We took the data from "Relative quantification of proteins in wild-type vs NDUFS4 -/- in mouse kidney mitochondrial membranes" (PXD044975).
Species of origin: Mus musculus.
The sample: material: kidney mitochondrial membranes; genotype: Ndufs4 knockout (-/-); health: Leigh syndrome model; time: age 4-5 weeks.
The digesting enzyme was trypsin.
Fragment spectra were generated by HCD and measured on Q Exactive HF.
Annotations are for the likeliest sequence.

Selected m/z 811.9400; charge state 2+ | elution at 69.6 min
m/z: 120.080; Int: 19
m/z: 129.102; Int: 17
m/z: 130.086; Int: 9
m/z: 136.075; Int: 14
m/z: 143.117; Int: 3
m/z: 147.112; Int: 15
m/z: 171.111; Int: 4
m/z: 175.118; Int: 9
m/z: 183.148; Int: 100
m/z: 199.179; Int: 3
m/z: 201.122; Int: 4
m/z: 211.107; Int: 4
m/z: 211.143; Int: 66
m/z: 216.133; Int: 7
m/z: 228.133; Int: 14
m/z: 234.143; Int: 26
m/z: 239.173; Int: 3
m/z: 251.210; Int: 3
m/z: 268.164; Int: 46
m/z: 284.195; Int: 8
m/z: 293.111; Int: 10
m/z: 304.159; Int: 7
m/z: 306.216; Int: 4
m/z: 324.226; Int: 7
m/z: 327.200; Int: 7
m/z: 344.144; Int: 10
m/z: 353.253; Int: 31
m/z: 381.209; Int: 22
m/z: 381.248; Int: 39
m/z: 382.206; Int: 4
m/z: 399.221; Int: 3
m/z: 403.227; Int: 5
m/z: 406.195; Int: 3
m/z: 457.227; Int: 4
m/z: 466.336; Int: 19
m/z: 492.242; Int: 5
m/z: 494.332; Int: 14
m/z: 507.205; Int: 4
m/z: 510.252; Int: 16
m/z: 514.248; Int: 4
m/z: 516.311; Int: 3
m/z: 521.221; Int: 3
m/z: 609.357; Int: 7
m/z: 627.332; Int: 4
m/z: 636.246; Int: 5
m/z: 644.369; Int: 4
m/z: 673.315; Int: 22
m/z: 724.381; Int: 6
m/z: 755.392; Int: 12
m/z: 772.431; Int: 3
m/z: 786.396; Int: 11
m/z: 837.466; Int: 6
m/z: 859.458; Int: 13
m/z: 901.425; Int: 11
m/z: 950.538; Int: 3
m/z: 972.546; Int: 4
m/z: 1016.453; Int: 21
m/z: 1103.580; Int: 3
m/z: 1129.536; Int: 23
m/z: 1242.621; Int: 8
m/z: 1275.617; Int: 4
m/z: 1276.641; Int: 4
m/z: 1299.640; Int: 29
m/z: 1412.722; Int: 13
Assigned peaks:
183.148  a2
211.143  b2
268.164  PLG internal
381.248  b4
353.253  a4
1299.640  y11
234.143  y2
1129.536  y9
381.209  y3
673.315  y5
1016.453  y8
466.336  a5
120.080  Imm-F
129.102  y1-H2O
510.252  y4
147.112  y1
494.332  b5
136.075  Imm-Y
1412.722  y12
755.392  y13^2+
901.425  y7
786.396  y6
344.144  LDD internal
293.111  YE internal
130.086  y1-NH3
284.195  LGL internal
1242.621  y10
324.226  b3
216.133  y2-H2O
609.357  PLGLLD internal
837.466  b8
492.242  y4-H2O
457.227  LLDD internal
306.216  b3-H2O
171.111  LG internal
507.205  DDIY internal
143.117  LG-CO internal
521.221  DIYE internal
399.221  GLLD internal
406.195  IYE internal
Interpretation: LPLGLLDDIYEFSK
P(correct): 99%
Modified residues: none | Chemical formula: C77H119N15O23 | Precursor mass error: +3.2 ppm | Explained intensity: 85% | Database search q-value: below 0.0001 | Protein's organism: Mus musculus | Measured neutral mass: 1621.865 Da | Termini: one end was not made by the enzyme | Residues the ladder does not order: none